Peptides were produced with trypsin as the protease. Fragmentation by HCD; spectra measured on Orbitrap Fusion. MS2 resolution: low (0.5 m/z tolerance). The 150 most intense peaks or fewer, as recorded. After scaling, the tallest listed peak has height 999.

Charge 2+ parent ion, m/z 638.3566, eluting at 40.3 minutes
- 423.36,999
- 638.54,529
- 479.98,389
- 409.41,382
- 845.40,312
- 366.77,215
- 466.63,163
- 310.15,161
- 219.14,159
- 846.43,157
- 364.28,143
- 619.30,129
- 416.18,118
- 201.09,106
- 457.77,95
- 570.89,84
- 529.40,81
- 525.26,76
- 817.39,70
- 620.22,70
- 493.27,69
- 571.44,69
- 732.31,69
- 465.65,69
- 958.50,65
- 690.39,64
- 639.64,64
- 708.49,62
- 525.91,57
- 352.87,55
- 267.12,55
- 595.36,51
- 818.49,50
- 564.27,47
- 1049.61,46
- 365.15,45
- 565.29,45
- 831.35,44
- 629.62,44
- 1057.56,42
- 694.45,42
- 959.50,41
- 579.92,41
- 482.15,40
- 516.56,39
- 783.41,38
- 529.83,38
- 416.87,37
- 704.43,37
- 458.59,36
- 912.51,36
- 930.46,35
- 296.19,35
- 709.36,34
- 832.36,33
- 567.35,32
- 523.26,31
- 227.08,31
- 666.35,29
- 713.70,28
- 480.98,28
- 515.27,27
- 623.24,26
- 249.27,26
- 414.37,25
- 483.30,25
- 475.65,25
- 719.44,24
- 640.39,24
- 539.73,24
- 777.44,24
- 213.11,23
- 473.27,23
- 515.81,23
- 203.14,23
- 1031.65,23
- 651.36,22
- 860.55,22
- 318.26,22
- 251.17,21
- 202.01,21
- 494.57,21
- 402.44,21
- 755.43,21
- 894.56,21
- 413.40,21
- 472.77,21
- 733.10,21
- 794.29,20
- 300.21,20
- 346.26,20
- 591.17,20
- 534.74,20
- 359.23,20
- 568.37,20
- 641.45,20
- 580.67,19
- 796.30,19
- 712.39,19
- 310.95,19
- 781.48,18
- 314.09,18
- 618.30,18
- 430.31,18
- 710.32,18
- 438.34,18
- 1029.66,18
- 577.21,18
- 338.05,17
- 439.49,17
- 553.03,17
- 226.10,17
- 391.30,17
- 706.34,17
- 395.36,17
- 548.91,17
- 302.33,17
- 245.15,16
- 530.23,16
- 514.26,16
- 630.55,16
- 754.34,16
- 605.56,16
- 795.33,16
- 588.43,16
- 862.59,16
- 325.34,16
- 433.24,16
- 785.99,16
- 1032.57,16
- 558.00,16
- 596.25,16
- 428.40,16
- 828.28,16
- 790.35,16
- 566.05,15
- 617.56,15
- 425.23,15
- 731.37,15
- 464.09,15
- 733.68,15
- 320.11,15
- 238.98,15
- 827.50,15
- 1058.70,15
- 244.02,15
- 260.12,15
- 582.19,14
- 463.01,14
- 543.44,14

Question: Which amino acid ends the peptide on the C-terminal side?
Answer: Valine [V].

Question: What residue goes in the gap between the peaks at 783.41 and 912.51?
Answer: The match is glutamate (E): gap 129.10, residue mass 129.04.

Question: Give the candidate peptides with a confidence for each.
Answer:
#1 LLHEASGHIVTV | 0.99

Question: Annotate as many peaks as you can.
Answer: 423.36 -> b8 2+; 479.98 -> b9 2+; 845.40 -> b8; 219.14 -> y2; 846.43 -> b8 M+1; 364.28 -> b3; 201.09 -> y2-H2O; 570.89 -> b11-H2O 2+; 529.40 -> b10 2+; 493.27 -> b4; 958.50 -> b9; 690.39 -> b7-H2O; 564.27 -> b5; 1049.61 -> y10; 365.15 -> b3 M+1; 1057.56 -> b10; 694.45 -> y7-H2O; 959.50 -> b9 M+1; 783.41 -> y8; 912.51 -> y9; 227.08 -> b2; 651.36 -> b6; 318.26 -> y3; 300.21 -> y3-H2O; 346.26 -> b3-H2O; 1058.70 -> b10 M+1

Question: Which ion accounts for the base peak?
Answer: m/z 423.36 is b8 2+: the first 8 residues (LLHEASGH), charge 2+.

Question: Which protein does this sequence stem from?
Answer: Small nuclear ribonucleoprotein SmD3b (SMD3B, Q9LM92), residues 11 to 22; it is shared, with other genes numbering 1.